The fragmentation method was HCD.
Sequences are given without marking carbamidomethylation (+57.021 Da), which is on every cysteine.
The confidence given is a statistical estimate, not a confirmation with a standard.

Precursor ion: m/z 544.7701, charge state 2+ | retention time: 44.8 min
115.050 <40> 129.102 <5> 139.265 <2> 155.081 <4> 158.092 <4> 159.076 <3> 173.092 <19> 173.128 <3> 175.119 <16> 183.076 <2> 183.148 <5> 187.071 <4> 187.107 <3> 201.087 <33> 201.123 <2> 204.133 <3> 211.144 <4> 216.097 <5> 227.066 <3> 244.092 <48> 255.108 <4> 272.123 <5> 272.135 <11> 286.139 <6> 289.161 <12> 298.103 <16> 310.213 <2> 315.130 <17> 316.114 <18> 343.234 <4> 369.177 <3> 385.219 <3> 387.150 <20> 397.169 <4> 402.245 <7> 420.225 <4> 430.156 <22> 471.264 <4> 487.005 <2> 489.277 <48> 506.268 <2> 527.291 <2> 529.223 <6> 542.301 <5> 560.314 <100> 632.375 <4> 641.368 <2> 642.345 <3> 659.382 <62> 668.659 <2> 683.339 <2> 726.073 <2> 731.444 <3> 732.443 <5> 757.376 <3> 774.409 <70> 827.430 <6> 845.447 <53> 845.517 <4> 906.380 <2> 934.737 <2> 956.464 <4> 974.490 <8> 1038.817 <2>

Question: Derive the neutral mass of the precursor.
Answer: Neutral mass = 2 × (m/z − 1.00728) = 1087.526 Da.

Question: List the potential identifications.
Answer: [Carbamyl]-AEADVASLNR
How sure: confident, 99%

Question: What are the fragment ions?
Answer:
m/z 115.050: b1
m/z 158.092: y1-NH3
m/z 159.076: internal-AS
m/z 173.092: internal-EA-CO
m/z 173.128: internal-SL-CO
m/z 175.119: y1
m/z 183.076: internal-EA-H2O
m/z 187.071: internal-AD
m/z 201.087: internal-EA
m/z 201.123: internal-SL
m/z 216.097: a2
m/z 244.092: b2
m/z 272.135: y2-NH3
m/z 286.139: internal-ADV
m/z 289.161: y2
m/z 298.103: internal-EAD-H2O
m/z 315.130: b3
m/z 316.114: internal-EAD
m/z 385.219: y3-NH3
m/z 402.245: y3
m/z 430.156: b4
m/z 471.264: y4-H2O
m/z 489.277: y4
m/z 529.223: b5
m/z 542.301: y5-H2O
m/z 560.314: y5
m/z 641.368: y6-H2O
m/z 659.382: y6
m/z 757.376: y7-NH3
m/z 774.409: y7
m/z 827.430: y8-H2O
m/z 845.447: y8
m/z 974.490: y9